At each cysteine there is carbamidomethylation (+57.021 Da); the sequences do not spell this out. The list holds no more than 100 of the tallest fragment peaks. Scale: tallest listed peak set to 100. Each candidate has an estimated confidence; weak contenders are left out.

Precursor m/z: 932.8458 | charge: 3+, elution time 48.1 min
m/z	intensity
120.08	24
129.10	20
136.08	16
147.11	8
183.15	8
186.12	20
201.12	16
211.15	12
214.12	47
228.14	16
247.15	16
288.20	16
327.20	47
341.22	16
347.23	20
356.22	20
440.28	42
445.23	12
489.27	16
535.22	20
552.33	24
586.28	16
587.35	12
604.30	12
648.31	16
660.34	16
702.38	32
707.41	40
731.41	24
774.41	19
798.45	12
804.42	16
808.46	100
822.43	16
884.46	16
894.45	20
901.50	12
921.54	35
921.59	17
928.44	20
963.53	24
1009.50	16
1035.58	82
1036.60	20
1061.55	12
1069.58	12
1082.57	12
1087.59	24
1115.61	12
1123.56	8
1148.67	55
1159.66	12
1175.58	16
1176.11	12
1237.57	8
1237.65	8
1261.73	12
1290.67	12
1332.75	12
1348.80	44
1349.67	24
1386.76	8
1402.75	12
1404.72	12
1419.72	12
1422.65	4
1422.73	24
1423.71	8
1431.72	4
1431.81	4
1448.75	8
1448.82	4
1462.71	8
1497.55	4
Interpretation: NVLIFDLGGGTFDVSLLNITGGVFTVK
Reliability: very strong, 99%
Alternative assignments: n/a
Calculated monoisotopic mass: 2795.5109 Da
Precursor mass error: +1.7 ppm
Explained intensity: 54%
Bonds covered: 16 of 26
Residues the ladder does not order: N1-V2, L7-T11, F12-D13, G21-F24, T25-V26
Ion assignments: 808.46 [y8], 1035.58 [y10], 1148.67 [y11], 214.12 [b2], 327.20 [b3], 1348.80 [y13], 440.28 [b4], 707.41 [y7], 921.54 [y9], 702.38 [b6], 1349.67 [b13], 120.08 [F immonium], 1087.59 [b11], 186.12 [a2], 347.23 [y3], 201.12 [internal SL], 228.14 [internal LN], 247.15 [internal VF], 489.27 [internal LIFD], 798.45 [b7-NH3], 587.35 [b5], 1069.58 [b11-H2O], 1261.73 [y12], 1332.75 [y26-H2O²⁺], 147.11 [y1], 1448.75 [b14], 1431.72 [b14-NH3]

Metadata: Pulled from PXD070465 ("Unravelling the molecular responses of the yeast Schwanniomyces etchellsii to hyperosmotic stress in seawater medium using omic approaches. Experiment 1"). Recorded for this sample: organism: Schwanniomyces etchellsii; strain: CECT 11406; material: yeast cells. Enzyme used for proteolysis: trypsin. Instrument = TripleTOF 6600+.